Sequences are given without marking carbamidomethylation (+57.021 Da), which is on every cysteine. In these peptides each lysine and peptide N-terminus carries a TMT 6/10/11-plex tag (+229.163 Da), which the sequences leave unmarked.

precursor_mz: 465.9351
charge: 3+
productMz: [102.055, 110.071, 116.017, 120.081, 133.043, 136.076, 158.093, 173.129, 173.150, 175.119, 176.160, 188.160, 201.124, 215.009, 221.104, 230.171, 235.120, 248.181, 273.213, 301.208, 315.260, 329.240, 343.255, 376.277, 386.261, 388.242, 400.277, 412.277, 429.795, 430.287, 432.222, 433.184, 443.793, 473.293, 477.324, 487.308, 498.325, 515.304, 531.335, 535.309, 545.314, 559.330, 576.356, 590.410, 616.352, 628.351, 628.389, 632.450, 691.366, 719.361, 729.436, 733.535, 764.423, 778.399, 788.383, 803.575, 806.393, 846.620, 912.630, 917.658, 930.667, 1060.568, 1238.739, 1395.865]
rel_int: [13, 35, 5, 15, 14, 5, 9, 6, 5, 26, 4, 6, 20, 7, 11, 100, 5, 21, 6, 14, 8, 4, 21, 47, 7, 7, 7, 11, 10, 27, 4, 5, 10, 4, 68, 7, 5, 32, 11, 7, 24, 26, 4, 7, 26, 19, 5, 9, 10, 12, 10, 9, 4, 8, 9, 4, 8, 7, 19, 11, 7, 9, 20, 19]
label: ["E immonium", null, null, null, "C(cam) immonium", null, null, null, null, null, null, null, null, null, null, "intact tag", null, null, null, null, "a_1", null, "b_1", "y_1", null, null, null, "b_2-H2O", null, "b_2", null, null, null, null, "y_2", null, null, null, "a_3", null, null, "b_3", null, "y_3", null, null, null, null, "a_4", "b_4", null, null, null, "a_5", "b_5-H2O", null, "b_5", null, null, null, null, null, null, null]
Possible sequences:
* LSECSLTK (confidence 0.99)
Theoretical neutral mass: 1394.7845 Da
Matched intensity: 44%
Bond coverage: 7 of 7
Protein: Pseudouridylate synthase 7 homolog (PUS7, Q96PZ0)

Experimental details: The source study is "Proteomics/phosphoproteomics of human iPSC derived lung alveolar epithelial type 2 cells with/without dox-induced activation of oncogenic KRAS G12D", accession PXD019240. Biological source: Homo sapiens. Conditions of this sample: strain: iPSC line with NKX2-1 GFP and SFTPC tdTomato reporters; material: iPSC-derived alveolar epithelial type 2 cells; genotype: doxycycline-inducible KRAS G12D in AAVS1; extract: whole proteome; tmt mix: doxycycline vs vehicle. Protein cleavage by trypsin. The instrument was Q Exactive HF-X. Peaks come from MaxQuant's processed lists, in which most multiply charged fragments are given as 1+.